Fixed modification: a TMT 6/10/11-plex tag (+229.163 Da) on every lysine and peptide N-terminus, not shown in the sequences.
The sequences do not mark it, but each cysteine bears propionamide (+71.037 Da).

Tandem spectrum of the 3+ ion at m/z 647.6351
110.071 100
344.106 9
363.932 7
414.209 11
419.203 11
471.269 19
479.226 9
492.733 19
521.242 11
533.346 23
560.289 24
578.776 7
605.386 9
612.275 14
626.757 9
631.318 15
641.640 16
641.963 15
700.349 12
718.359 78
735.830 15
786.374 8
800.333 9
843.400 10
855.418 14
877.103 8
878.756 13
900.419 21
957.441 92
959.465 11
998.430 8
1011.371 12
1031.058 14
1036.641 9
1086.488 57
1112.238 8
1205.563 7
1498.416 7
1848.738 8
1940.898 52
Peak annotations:
| m/z | ion |
|---|---|
| 471.269 | y5 |
| 786.374 | y8 |
| 843.400 | y9 |
| 900.419 | y10 |
| 957.441 | y11 |
| 479.226 | y11 2+ |
| 1086.488 | y12 |
| 612.275 | y13 2+ |
| 560.289 | b4 |
| 631.318 | b5 |
| 718.359 | b6 |
| 855.418 | b7 |
| 492.733 | b8 2+ |
| 521.242 | b9 2+ |
| 735.830 | b14 2+ |
| 700.349 | b6-H2O |
| 419.203 | b7-H2O 2+ |
| 641.640 | p-H2O 3+ |
| 641.963 | p-NH3 3+ |
| 1940.898 | p |
| 110.071 | imm. H |
Likeliest peptide: SAGDASHEGGGAEDAAGPR
Reliability: confident
PTMs: only the fixed ones | Formula: C74[13C]4H122N25[15N]O32 | Calculated mass: 1939.8823 Da | Error: +0.6 ppm | Intensity explained: 77% | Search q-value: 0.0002 | From protein: Formin-2 (Fmn2, Q9JL04)

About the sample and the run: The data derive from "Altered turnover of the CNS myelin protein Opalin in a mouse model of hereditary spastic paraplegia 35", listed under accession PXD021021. The biological source of the sample is Mus musculus. The study asks how loss of fatty acid 2-hydroxylase (FA2H), the cause of spastic paraplegia 35, changes the protein make-up of central nervous system myelin. Brain myelin from wild-type and FA2H knockout mice aged 6, 13 and 17 months was compared by TMT-labelled quantitative proteomics. Myelin purified from brain by sucrose gradient; acetone precipitation, DTT reduction, acrylamide alkylation, trypsin digestion, TMTsixplex labelling, OFFGEL fractionation (12 fractions), StageTip desalting; Easy-nLC C18 60 min gradient, Orbitrap Velos HCD top10. Conditions of this sample: material: brain myelin; mixed conditions: wild type and FA2H knockout at 6, 13 and 17 months. Proteolysis: trypsin. What were the spectra measured on? LTQ Orbitrap Velos. Fragment peaks have been charge-reduced to 1+ wherever their charge could be determined.